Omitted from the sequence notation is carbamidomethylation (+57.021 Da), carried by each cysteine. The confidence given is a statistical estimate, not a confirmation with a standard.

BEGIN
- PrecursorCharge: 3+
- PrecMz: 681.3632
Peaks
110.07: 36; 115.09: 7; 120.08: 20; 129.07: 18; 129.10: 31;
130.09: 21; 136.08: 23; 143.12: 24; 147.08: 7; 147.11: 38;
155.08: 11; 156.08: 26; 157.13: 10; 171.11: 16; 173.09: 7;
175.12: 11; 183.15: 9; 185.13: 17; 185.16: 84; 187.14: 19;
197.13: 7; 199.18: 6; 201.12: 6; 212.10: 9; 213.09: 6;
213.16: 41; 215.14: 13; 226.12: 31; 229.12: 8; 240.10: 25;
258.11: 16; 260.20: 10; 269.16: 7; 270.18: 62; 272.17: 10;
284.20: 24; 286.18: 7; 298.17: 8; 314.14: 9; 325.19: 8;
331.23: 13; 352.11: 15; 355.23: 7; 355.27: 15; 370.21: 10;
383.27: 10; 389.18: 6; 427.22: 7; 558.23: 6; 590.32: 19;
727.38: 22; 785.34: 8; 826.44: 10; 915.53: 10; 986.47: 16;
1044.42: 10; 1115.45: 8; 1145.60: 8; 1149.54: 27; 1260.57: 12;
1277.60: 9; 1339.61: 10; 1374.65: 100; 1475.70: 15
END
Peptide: IVGILATPQYCVHGSDAIK
Chance of being right: 99%
Other candidates: none close
Modifications: only the fixed ones; Chemical formula: C91H148N24O27S; Calculated mass: 2041.0666 Da; Bond coverage: 14 of 18; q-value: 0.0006; Order not shown by the fragments: I1-V2, L5-A6, G14-D16
Peak identities: 110.07 (imm H), 129.10 (y1-H2O), 130.09 (y1-NH3), 136.08 (imm Y), 143.12 (int. GI-CO), 147.11 (y1), 155.08 (int. AT-H2O), 157.13 (int. LA-CO), 171.11 (int. GI), 173.09 (int. AT), 185.13 (int. LA), 185.16 (a2), 213.16 (b2), 226.12 (int. PQ), 260.20 (y2), 270.18 (b3), 284.20 (int. GIL), 286.18 (int. LAT), 331.23 (y3), 355.23 (int. GILA), 355.27 (a4), 383.27 (b4), 389.18 (int. PQY), 590.32 (y6), 727.38 (y7), 785.34 (int. PQYCVH), 826.44 (y8), 986.47 (y9), 1149.54 (y10), 1260.57 (y11-NH3), 1277.60 (y11), 1374.65 (y12), 1475.70 (y13)

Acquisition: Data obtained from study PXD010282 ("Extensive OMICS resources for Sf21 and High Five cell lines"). Species listed for the study: Spodoptera frugiperda and Trichoplusia ni. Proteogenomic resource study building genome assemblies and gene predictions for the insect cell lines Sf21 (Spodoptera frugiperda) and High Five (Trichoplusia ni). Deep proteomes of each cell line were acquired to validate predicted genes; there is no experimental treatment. Sample conditions: strain: Sf21; material: cells; extract: tryptic peptides, high pH reversed-phase prefractionated; method: MaxQuant Andromeda peak list, HCD FTMS. Peptides were generated by digestion with trypsin. Fragment peaks have been charge-reduced to 1+ wherever their charge could be determined.